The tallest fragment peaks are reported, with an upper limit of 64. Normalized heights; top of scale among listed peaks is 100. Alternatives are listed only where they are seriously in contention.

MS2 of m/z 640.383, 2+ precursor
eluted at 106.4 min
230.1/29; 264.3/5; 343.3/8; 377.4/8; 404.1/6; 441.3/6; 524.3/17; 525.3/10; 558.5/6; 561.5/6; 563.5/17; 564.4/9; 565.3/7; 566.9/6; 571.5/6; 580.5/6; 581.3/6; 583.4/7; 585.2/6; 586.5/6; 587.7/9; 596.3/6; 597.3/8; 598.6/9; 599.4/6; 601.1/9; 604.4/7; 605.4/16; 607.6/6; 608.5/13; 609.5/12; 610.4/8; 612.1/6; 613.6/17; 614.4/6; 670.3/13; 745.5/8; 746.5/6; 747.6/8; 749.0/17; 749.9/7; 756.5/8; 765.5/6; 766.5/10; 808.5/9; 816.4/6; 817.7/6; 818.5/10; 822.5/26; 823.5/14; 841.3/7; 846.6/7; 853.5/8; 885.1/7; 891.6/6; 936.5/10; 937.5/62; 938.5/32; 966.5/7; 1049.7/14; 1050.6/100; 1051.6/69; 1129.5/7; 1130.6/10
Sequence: TQIDGQLFLIK(+4) (0.99)
PTMs: a SILAC label on K11
Elemental formula: C59H94[2H]4N14O17
Theoretical neutral mass: 1278.7485 Da
Share of listed intensity explained: 49%
Bonds covered: 8 of 10
Protein match: Conserved oligomeric Golgi complex subunit 3 (COG3, Q96JB2)
Location: 604-614
Organism: Homo sapiens
Precursor neutral mass: 1278.751 Da
Order taken from the database: T1-Q2, Q6-L7
Fragment assignments: y2 at 264.3; y3 at 377.4; y4 at 524.3; y6 at 765.5; y7 at 822.5; y8 at 937.5; y9 at 1050.6; b2 at 230.1; b3 at 343.3; b7 at 756.5; b10 at 1129.5; b4-NH3 at 441.3; y7 isotope at 823.5; y8 isotope at 938.5; y9 isotope at 1051.6

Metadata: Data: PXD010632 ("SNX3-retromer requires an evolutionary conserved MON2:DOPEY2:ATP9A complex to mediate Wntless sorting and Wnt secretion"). The origin of the sample is Homo sapiens. The study identifies interaction partners of the retromer-associated sorting nexin SNX3 in human cells to understand how SNX3-retromer sorts the Wnt chaperone Wntless. GFP, GFP-SNX3 and GFP-SNX12 expressing RPE-1 cells were SILAC-labelled, immunoisolated with GFP traps, pooled and analysed together in one multiplexed LC-MS/MS dataset. Conditions of this sample: strain: RPE-1; material: cell lysate; extract: GFP nanotrap immunoprecipitation; silac channels: GFP (light), GFP-SNX3 (medium), GFP-SNX12 (heavy). Digestion protease: trypsin. MS instrument: LTQ Orbitrap Velos | fragmentation: CID. Fragment tolerance: 0.5 m/z.